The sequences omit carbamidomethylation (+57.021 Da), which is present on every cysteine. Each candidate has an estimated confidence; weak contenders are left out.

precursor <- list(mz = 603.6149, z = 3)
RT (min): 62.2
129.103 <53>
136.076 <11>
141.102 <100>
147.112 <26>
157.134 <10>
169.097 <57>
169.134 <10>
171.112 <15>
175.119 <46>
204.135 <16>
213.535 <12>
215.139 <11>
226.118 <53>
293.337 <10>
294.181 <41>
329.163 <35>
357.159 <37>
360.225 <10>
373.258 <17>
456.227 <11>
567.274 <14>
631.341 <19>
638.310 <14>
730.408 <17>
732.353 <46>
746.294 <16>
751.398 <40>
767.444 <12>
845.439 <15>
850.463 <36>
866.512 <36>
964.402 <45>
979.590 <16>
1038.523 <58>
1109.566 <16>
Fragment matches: y_1 (175.119), y_3 (373.258), y_11-18^2 (638.310), y_6 (732.353), b_6 (746.294), y_7 (845.439), b_8 (964.402)
Best match: DDERTEFALEDDVVR
Match confidence: 90%
Also possible: none
Calculated monoisotopic mass: 1807.8224 Da; Precursor error: +0.2 ppm; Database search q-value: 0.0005; Observed mass: 1807.823 Da; Order not fixed by the main ion series: D1-E6, F7-A8, E10-D12

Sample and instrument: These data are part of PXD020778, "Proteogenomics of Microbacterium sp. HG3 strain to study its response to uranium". The sample originates from Microbacterium sp. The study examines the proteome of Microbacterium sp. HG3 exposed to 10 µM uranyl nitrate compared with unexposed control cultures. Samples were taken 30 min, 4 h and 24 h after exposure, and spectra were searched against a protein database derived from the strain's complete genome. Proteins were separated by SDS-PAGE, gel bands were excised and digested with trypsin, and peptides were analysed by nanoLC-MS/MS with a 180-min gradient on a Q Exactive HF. Sample conditions: strain: HG3. Proteins were subjected to digestion with trypsin. Tandem mass spectra were obtained on Q Exactive HF.